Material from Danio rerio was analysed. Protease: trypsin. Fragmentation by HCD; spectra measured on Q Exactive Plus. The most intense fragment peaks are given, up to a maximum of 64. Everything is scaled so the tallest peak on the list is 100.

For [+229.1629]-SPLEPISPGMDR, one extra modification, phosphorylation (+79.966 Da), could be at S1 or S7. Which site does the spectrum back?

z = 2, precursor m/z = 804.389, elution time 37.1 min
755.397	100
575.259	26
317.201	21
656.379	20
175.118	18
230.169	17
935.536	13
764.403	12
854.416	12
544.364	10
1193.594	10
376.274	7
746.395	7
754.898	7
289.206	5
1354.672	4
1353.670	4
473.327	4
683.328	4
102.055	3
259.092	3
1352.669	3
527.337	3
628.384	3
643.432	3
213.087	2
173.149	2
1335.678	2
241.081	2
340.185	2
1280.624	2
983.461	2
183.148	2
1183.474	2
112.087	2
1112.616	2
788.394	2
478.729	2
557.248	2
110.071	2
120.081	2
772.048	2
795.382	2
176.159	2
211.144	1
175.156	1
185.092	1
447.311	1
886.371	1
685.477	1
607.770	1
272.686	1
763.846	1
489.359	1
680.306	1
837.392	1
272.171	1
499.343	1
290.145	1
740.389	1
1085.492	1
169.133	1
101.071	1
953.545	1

Position of the modification: S7. Written out: [+229.1629]-SPLEPIS[+79.9663]PGMDR. b1 at 317.201, b3 at 527.337 and b4 at 656.379 can be matched with the modification on S7, but not with it on S1.

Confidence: firm
What each peak is:
102.055,immonium E
112.087,immonium R-NH3
175.118,y1
183.148,PL-CO internal
211.144,PL internal
230.169,tag ion
289.206,a1
290.145,y2
317.201,b1
340.185,PLE internal
499.343,a3
527.337,b3
557.248,y5-H2O
575.259,y5
628.384,a4
656.379,b4
755.397,p-H3PO4^2
795.382,p-H2O^2
854.416,y8-H3PO4
935.536,b7-H3PO4
983.461,y9-H3PO4
1193.594,y11-H3PO4
1335.678,b11-H3PO4